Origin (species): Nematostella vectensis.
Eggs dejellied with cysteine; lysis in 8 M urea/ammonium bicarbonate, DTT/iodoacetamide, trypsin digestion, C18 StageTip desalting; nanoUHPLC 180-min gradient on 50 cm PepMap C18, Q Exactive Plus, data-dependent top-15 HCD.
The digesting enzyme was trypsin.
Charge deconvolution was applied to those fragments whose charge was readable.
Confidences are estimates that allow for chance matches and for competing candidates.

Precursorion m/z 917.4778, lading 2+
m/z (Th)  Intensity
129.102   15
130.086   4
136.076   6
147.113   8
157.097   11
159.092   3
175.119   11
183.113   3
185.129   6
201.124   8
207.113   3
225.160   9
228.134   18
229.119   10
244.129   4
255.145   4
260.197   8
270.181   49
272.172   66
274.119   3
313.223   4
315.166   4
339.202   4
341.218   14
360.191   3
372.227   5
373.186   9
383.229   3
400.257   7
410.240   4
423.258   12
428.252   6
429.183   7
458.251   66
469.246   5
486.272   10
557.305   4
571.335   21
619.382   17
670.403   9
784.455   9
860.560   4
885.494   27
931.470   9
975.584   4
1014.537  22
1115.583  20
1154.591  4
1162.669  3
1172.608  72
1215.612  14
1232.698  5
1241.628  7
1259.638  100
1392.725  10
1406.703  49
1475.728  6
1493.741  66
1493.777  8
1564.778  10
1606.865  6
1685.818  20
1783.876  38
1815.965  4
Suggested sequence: GVLASFSGTETNVIWPR
How sure: near certain, 99%
Other possibilities: none
Modifications: none
Monoisotopic mass: 1832.9421 Da
Error: -0.6 ppm
Explained intensity: 70%
Protein: GTP:AMP phosphotransferase, mitochondrial (NEMVEDRAFT_v1g184404, A7S170)
Location: 178-194
Order taken from the database: G1-V2, T11-N12
Labelled peaks: [(129.102, "a2"), (157.097, "b2"), (159.092, "immonium W"), (175.119, "y1"), (185.129, "LA internal"), (255.145, "y2-NH3"), (270.181, "b3"), (272.172, "y2"), (313.223, "a4"), (315.166, "TNV internal"), (341.218, "b4"), (400.257, "a5"), (410.240, "b5-H2O"), (428.252, "b5"), (458.251, "y3"), (557.305, "b6-H2O"), (571.335, "y4"), (670.403, "y5"), (885.494, "y7"), (1014.537, "y8"), (1115.583, "y9"), (1154.591, "y10-H2O"), (1172.608, "y10"), (1241.628, "y11-H2O"), (1259.638, "y11"), (1406.703, "y12"), (1475.728, "y13-H2O"), (1493.741, "y13"), (1564.778, "y14")]